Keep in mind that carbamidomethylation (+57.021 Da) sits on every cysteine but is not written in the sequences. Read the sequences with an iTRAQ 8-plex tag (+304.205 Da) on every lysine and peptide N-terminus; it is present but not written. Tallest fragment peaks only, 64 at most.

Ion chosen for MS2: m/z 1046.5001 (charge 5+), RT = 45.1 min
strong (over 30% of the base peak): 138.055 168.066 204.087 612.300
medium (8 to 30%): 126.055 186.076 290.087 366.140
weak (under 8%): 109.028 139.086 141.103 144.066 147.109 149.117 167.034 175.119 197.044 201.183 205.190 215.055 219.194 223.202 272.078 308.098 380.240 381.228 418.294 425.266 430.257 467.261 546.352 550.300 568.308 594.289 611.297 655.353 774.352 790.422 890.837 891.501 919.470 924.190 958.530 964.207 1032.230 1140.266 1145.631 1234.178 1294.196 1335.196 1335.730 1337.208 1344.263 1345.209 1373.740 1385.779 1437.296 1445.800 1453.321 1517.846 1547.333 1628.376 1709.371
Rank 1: IQEDEILLDKN[Glycan:HexNAc7Hex5NeuGc1]ITEHIR picked at isotope +2
Probability: 0.90
Modifications: an N-glycan of composition HexNAc7Hex5NeuGc1 on N11; Theoretical neutral mass: 5225.4216 Da; Matched intensity: 64%; Bond coverage: 9 of 16; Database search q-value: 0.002; Source protein: Lipid-binding serum glycoprotein N-terminal domain-containing protein (A0A8C2P7J3); Residues: 33-49; Neutral mass: 5227.464 Da (M+2 peak)
Annotation: 175.119 -> y1 | 425.266 -> y3 | 655.353 -> y5 | 418.294 -> b1 | 546.352 -> b2 | 790.422 -> b4 | 919.470 -> b5 | 1145.631 -> b7 | 1373.740 -> b9 | 138.055 -> ox HexNAc fragment | 144.066 -> ox HexNAc fragment | 168.066 -> ox HexNAc-2H2O | 186.076 -> ox HexNAc-H2O | 204.087 -> ox HexNAc | 290.087 -> ox NeuGc-H2O | 308.098 -> ox NeuGc | 366.140 -> ox HexHexNAc | 964.207 -> Y1+++ | 1344.263 -> Y0++ | 1445.800 -> Y1++ | 1547.333 -> Y2++ | 1628.376 -> Y3++ | 1709.371 -> Y4++

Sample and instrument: Source species: Capra hircus. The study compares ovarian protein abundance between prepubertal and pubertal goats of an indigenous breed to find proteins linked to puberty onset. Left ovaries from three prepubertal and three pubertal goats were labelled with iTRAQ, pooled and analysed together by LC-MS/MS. Sample details: strain: Anhui white goat; material: ovary; itraq mix: prepubertal and pubertal ovaries. Protein cleavage by trypsin. Acquired on Q Exactive HF.